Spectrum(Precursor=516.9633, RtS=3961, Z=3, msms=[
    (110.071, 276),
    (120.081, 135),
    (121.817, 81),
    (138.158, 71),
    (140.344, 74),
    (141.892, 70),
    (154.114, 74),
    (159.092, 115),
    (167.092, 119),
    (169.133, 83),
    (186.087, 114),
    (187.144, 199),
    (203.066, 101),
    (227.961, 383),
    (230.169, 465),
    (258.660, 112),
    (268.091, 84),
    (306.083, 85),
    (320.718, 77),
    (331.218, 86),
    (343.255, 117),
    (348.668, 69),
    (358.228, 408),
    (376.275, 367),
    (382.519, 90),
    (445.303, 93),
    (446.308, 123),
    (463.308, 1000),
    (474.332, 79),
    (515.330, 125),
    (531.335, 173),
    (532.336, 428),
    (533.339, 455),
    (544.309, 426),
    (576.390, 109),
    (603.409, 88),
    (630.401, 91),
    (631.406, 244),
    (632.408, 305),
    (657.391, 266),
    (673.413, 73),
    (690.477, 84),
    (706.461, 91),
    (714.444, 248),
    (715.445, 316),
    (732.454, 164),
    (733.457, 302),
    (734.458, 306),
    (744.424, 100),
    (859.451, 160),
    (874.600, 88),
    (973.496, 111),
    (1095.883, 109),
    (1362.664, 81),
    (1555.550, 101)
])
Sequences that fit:
  [+229.1629]-QWLSDNISK[+229.1629] [0.99]
Protein: Triosephosphate isomerase (Tpi, P29613)
Residues: 189-197
Neutral mass: 1547.868 Da
Fragment matches: 159.09: immonium W | 230.17: tag ion | 358.23: b1 | 376.28: y1 | 463.31: y2 | 544.31: b2 | 576.39: y3 | 657.39: b3 | 673.41: y4-NH3 | 744.42: b4 | 859.45: b5 | 973.50: b6

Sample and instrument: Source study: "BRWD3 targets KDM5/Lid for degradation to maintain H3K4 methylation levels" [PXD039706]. The sample was prepared from Drosophila melanogaster. Sample conditions: material: embryos; time: 18-24 h after egg laying; extract: anti-HA immunoprecipitation; mixed conditions: BRWD3-HA IP and Oregon-R control IP, 3 replicates each. Enzyme used for proteolysis: trypsin. These are HCD spectra acquired on Orbitrap Fusion.